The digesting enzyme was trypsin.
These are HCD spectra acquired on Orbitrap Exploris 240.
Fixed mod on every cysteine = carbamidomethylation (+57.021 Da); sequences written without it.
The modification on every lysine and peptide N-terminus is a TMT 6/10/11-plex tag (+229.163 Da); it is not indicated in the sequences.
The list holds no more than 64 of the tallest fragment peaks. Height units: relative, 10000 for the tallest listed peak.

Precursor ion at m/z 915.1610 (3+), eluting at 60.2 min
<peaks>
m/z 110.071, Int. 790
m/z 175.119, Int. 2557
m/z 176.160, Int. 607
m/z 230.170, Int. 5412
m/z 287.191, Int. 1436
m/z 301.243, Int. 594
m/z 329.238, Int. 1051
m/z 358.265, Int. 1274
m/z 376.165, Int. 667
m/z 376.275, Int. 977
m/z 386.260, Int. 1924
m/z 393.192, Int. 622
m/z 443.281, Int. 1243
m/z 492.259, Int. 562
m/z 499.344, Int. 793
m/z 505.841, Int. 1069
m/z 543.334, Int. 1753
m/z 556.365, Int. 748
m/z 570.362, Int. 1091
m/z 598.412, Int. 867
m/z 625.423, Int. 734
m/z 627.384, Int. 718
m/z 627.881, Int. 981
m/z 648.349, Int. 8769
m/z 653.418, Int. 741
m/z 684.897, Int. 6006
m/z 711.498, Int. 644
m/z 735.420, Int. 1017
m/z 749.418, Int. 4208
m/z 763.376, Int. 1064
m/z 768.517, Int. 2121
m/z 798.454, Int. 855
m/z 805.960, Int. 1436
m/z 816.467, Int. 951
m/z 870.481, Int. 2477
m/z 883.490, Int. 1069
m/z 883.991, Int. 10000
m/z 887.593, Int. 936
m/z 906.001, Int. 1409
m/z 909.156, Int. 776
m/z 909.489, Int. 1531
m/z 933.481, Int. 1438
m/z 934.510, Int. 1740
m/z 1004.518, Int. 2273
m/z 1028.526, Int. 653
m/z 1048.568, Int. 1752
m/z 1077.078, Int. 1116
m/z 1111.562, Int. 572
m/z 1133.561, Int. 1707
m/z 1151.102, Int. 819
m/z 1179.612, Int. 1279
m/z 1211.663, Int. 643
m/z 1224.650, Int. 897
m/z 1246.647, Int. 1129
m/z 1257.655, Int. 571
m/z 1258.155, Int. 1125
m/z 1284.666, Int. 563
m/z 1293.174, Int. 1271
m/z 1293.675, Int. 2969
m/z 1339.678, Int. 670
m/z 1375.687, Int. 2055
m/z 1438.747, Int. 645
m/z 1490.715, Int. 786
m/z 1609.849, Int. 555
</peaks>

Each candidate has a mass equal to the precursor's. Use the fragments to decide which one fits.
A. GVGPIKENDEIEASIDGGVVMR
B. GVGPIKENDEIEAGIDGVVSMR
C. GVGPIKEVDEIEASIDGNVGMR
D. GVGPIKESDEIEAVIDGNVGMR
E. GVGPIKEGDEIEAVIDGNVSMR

Answer: B, GVGPIKENDEIEAGIDGVVSMR.

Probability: 99%
Identified fragments:
- 175.119: y1+
- 230.170: tag ion
- 287.191: b1+
- 358.265: a2+
- 376.165: y3-NH3+
- 386.260: b2+
- 393.192: y3+
- 443.281: b3+
- 492.259: y4+
- 505.841: b6++
- 570.362: b7++
- 625.423: a5+
- 627.384: b8++
- 627.881: b8++ 13C
- 648.349: y6+
- 653.418: b5+
- 684.897: b9++
- 749.418: b10++
- 763.376: y7+
- 805.960: b11++
- 870.481: b12++
- 906.001: b13++
- 909.156: p-H2O+++
- 909.489: p-NH3+++
- 933.481: y9+
- 934.510: b14++
- 1004.518: y10+
- 1048.568: b16++
- 1077.078: b17++
- 1133.561: y11+
- 1151.102: y19++
- 1179.612: y20++
- 1246.647: y12+
- 1375.687: y13+
- 1490.715: y14+